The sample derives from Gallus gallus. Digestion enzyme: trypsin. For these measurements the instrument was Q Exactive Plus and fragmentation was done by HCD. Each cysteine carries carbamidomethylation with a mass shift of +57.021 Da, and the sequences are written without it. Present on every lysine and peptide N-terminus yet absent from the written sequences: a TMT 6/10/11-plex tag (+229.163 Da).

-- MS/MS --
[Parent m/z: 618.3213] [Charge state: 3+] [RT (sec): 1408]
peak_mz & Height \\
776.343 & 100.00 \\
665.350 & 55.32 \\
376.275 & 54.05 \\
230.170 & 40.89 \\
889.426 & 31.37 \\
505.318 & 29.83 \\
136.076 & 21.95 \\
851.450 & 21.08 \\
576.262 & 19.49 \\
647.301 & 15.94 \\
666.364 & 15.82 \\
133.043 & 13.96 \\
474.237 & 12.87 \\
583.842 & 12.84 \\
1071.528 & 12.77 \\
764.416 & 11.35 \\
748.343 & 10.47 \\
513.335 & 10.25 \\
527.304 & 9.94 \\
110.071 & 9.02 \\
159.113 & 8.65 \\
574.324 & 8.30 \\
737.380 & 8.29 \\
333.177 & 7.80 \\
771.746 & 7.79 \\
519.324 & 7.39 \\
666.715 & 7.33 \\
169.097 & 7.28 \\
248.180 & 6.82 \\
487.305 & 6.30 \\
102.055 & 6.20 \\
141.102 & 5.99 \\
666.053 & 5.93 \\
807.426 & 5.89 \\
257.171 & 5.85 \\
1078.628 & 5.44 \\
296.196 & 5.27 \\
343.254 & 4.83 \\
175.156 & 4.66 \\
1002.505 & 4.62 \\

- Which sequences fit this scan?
  1) ACDAEILSVCEK [99%]

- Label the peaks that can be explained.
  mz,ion
376.275,y1
505.318,y2
665.350,y3
333.177,y3(2+)
764.416,y4
851.450,y5
576.262,b3
647.301,b4
776.343,b5
889.426,b6
1002.505,b7
487.305,y2-H2O
1071.528,b8-H2O
748.343,a5
102.055,imm. E
133.043,imm. C(cam)
230.170,whole tag